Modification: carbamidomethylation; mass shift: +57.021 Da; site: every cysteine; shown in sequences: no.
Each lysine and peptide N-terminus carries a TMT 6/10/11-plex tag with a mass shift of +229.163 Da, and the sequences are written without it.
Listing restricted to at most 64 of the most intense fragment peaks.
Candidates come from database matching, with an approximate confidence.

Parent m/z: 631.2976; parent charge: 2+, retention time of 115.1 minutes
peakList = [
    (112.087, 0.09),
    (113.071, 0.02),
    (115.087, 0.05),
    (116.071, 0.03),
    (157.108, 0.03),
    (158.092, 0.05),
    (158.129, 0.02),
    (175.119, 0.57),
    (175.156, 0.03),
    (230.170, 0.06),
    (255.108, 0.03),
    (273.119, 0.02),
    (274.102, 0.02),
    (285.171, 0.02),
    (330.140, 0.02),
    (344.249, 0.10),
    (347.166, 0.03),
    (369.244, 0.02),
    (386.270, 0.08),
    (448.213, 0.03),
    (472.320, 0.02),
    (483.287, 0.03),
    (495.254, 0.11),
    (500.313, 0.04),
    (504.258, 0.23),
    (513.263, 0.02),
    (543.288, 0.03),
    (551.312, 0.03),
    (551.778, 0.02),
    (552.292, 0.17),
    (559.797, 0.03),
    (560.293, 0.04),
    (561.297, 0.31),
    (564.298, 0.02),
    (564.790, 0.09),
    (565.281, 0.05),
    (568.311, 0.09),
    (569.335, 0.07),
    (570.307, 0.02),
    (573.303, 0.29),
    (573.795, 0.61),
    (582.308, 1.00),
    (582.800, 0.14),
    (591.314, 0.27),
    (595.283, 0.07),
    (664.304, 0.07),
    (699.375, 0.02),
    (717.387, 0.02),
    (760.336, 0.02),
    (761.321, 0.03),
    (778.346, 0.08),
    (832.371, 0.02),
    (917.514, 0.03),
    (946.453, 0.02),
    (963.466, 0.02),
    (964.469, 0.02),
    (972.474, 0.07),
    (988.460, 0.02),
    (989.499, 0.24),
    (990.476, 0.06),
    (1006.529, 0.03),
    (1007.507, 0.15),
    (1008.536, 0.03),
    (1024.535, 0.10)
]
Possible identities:
1. RNS[Phospho]FTGDR	99%
Formula: C46[13C]4H82N16[15N]O19P
Monoisotopic mass: 1260.5815 Da
Error: -0.7 ppm
Explained intensity: 44%
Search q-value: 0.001
Fragment annotation:
m/z 175.12: y1 +R
m/z 347.17: y3 +GD
m/z 448.21: y4 +T
m/z 595.28: y5 +F
m/z 386.27: b1 +R
m/z 500.31: b2 +N
m/z 157.11: y1-H2O
m/z 158.09: y1-NH3
m/z 273.12: y2-NH3
m/z 330.14: y3-NH3
m/z 664.30: y6-H3PO4
m/z 778.35: y7-H3PO4
m/z 483.29: b2-NH3
m/z 569.34: b3-H3PO4
m/z 989.50: b7-H3PO4
m/z 495.25: b7-H3PO4²⁺
m/z 472.32: a2
m/z 582.31: parent-H3PO4²⁺
m/z 274.10: TGD internal
m/z 112.09: imm. R-NH3
m/z 230.17: whole tag

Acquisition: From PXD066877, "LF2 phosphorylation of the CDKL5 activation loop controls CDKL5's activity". Derived from Chlamydomonas reinhardtii. Flagella proteins separated by SDS-PAGE, in-gel trypsin digestion, TMT 6-plex labelling, high-pH reversed-phase fractionation (8 fractions) or Fe-NTA phosphopeptide enrichment; nanoLC C18 on Q Exactive Plus or Orbitrap Fusion. Digestion was done with trypsin. Spectra were acquired by HCD fragmentation.